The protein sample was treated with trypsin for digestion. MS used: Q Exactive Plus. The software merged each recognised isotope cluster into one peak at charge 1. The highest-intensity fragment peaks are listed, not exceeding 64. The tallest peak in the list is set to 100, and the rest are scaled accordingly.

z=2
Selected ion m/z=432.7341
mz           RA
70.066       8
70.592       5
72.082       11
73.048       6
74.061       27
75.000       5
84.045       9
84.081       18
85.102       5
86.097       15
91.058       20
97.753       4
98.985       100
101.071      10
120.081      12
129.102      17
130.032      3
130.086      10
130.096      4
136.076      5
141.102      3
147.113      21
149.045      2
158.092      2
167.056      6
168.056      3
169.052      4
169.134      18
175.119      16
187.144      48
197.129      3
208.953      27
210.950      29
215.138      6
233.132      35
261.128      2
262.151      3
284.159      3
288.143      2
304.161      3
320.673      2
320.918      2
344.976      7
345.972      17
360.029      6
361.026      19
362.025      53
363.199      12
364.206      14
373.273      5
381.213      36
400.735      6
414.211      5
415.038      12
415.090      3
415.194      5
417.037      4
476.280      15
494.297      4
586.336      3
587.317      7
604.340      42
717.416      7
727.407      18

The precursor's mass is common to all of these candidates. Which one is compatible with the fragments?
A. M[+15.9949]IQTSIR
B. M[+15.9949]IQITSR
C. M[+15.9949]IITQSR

M[+15.9949]IQITSR, option B.

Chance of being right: 0.99
Peak labels:
74.061,imm. T
84.045,imm. Q-NH3
86.097,imm. L/I
101.071,imm. Q
158.092,y1-NH3
175.119,y1
197.129,b2-CH4SO
233.132,a2
261.128,b2
262.151,y2
363.199,y3
400.735,p-CH4SO++
476.280,y4
586.336,y5-H2O
587.317,y5-NH3
604.340,y5
717.416,y6